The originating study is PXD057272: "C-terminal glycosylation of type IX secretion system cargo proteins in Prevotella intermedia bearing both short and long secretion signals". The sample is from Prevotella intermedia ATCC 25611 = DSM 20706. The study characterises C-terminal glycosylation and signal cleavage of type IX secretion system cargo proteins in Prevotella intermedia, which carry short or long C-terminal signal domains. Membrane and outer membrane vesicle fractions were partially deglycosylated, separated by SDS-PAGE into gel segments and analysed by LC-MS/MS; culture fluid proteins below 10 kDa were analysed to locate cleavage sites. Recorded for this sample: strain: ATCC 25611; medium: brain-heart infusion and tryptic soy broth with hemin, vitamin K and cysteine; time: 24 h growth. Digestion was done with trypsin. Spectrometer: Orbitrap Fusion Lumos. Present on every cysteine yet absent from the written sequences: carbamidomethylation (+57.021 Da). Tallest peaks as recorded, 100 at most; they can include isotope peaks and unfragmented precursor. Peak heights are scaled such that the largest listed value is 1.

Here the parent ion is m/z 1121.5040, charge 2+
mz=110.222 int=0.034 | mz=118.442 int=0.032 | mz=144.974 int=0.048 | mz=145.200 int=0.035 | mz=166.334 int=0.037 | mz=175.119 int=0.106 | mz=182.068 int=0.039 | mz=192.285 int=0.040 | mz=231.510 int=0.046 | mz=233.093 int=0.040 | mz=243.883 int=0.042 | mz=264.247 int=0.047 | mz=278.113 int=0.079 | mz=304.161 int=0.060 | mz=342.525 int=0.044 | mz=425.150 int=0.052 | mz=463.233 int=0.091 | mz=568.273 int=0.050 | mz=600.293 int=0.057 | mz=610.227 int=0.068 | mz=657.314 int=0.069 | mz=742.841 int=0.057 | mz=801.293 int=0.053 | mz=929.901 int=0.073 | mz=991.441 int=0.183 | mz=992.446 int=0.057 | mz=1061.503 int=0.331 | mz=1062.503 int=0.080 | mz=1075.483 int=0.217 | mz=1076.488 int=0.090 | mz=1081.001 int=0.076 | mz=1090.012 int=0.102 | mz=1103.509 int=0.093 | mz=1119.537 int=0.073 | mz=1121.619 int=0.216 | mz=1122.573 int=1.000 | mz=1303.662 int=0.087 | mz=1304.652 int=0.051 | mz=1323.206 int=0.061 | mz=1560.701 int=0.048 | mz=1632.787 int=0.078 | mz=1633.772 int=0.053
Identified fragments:
m/z 278.113: b2
m/z 425.150: b3
m/z 463.233: y4
m/z 600.293: y5
m/z 610.227: b5
m/z 657.314: y6
m/z 991.441: y9
m/z 992.446: y9 iso1
m/z 1119.537: y10
m/z 1303.662: y12
m/z 1632.787: y15
First choice: YNM(+15.99)NAAEEALKGNYGHCVGK, highly likely, 90%
Modified residues: oxidation on M3; Molecular formula: C94H144N28O32S2; Monoisotopic mass: 2240.9943 Da; Explained intensity: 21%; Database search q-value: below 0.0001; Observed mass: 2240.993 Da; Stretches of unproven order: Y1-N2, N4-A5, A6-E8, A9-L10, G12-Y14, C17-K20